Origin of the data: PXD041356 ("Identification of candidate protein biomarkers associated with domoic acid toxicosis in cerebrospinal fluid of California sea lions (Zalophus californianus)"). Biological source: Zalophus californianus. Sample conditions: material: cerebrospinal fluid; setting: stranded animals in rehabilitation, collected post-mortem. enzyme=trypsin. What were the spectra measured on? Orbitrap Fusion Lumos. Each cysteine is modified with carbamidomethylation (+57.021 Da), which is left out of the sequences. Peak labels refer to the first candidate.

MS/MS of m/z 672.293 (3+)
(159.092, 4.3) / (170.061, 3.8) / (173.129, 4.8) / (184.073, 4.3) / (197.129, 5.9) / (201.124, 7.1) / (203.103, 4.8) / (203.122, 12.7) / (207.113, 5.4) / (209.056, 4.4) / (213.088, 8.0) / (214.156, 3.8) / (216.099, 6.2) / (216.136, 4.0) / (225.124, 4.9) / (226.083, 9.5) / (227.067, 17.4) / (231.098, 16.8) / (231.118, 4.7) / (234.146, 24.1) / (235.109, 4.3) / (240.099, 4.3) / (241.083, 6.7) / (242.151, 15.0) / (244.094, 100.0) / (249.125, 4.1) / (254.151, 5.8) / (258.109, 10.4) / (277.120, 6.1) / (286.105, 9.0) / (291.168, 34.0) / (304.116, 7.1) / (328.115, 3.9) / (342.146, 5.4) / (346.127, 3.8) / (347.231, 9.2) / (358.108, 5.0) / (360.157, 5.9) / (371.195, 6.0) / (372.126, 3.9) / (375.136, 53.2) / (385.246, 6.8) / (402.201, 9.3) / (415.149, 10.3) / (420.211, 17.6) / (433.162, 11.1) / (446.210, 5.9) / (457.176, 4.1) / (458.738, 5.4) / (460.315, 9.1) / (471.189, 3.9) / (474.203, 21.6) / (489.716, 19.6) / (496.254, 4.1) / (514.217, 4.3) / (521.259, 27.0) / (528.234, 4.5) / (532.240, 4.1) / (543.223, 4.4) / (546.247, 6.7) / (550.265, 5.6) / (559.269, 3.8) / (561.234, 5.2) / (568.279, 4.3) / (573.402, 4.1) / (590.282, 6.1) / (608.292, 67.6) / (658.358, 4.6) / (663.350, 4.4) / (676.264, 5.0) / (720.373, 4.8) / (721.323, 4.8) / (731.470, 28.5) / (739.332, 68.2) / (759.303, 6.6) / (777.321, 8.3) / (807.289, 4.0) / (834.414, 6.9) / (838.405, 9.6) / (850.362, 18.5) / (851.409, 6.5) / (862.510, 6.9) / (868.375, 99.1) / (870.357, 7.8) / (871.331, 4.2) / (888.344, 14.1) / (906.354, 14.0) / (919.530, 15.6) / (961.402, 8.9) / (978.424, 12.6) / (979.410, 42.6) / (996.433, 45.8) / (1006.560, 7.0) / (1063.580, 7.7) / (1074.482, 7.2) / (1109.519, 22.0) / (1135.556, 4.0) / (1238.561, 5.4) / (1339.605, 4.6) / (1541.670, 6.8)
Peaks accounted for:
mz,ion
234.146,y2
291.168,y3
420.211,y4
521.259,y5
608.292,y6
739.332,y7
868.375,y8
996.433,y9
1109.519,y10
1238.561,y11
1339.605,y12
1541.670,y14
244.094,b2
375.136,b3
474.203,b4
561.234,b5
676.264,b6
906.354,b8
216.136,y2-H2O
402.201,y4-H2O
590.282,y6-H2O
721.323,y7-H2O
850.362,y8-H2O
978.424,y9-H2O
979.410,y9-NH3
489.716,y9-H2O++
226.083,b2-H2O
227.067,b2-NH3
358.108,b3-NH3
457.176,b4-NH3
543.223,b5-H2O
759.303,b7-H2O
888.344,b8-H2O
216.099,a2
446.210,a4
203.103,internal TE-CO
203.122,internal MV-CO
213.088,internal TE-H2O
214.156,internal LQ-CO
231.098,internal TE
231.118,internal MV
240.099,internal QE-H2O
242.151,internal LQ
258.109,internal QE
286.105,internal SDT-H2O
304.116,internal SDT
328.115,internal DTE-H2O
346.127,internal DTE
371.195,internal ELQ
Ranking:
1. DQMVSDTELQEMSTEGSK (almost certain)
Molecular formula: C79H131N21O36S2
Calculated mass: 2013.8507 Da
Source protein: Clusterin (CLU, A0A6J2DAG9)
Position in protein: 22-39
Organism: Zalophus californianus
Precursor neutral mass: 2013.857 Da
Termini: one end was not made by the enzyme
Residues the ladder does not order: D1-Q2, S17-K18